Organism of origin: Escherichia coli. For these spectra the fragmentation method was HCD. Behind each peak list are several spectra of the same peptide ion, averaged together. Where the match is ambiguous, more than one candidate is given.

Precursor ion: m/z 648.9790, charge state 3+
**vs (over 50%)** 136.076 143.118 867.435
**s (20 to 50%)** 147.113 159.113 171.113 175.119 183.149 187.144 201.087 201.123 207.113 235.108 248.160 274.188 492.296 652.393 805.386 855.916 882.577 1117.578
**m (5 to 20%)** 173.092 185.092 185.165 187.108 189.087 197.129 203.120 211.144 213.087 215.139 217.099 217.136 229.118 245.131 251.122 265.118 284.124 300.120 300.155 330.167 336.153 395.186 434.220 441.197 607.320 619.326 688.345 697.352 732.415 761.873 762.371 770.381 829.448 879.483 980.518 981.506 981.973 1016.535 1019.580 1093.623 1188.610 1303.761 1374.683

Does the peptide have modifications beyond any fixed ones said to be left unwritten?
Yes; oxidation on F2.

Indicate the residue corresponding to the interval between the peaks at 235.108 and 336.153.
Here the gap is 101.045, a match for threonine (T) with its residue mass of 101.048.

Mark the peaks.
- 147.113: y(1) +K
- 248.160: y(2) +T
- 619.326: y(5) +EEL
- 732.415: y(6) +L
- 879.483: y(7) +F
- 1016.535: y(8) +H
- 1117.578: y(9) +T
- 697.352: y(11)++ +EF
- 761.873: y(12)++ +E
- 805.386: y(13)++ +S
- 855.916: y(14)++ +T
- 235.108: b(2) +AF[Oxidation]
- 336.153: b(3) +T
- 688.345: y(11)-H2O++
- 217.099: b(2)-H2O
- 207.113: a(2)
- 762.371: y(12)++ 13C

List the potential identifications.
1) AF[Oxidation]TSEEFTHFLEELTK [very high, 99%]

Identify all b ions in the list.
b2 and b3.

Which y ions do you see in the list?
y1, y2, y5, y6, y7, y8, y9, y11, y12, y13 and y14.

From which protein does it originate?
Enolase (eno, P0A6P9), residues 267 to 282.

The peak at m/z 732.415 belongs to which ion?
Peak m/z 732.415 -> y(6): the last 6 residues (LEELTK), charge 1+.